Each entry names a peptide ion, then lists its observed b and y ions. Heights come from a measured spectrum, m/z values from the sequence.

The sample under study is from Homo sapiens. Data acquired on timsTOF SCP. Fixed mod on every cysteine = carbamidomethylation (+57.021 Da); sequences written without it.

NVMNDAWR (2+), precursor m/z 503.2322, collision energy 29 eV
```text
  432.235	58.4 <y3>
  547.262	36.6 <y4>
  645.266	66.5 <b6>
  661.305	100.0 <y5>
  792.346	96.3 <y6>
  891.414	33.5 <y7>
```

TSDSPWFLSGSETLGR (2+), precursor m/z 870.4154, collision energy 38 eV
```text
  304.114	57.5 <b3>
  446.272	15.7 <y4>
  719.368	100.0 <y7>
  806.400	67.9 <y8>
  821.346	47.0 <b7>
  919.484	48.5 <y9>
  934.430	41.8 <b8>
  1066.553	52.2 <y10>
```

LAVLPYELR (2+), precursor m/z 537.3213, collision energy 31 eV
```text
  284.197	24.6 <b3>
  288.203	27.2 <y2>
  397.281	18.3 <b4>
  417.246	37.7 <y3>
  580.309	30.7 <y4>
  677.362	100.0 <y5>
  790.446	22.6 <y6>
  889.514	71.3 <y7>
  960.551	6.7 <y8>
```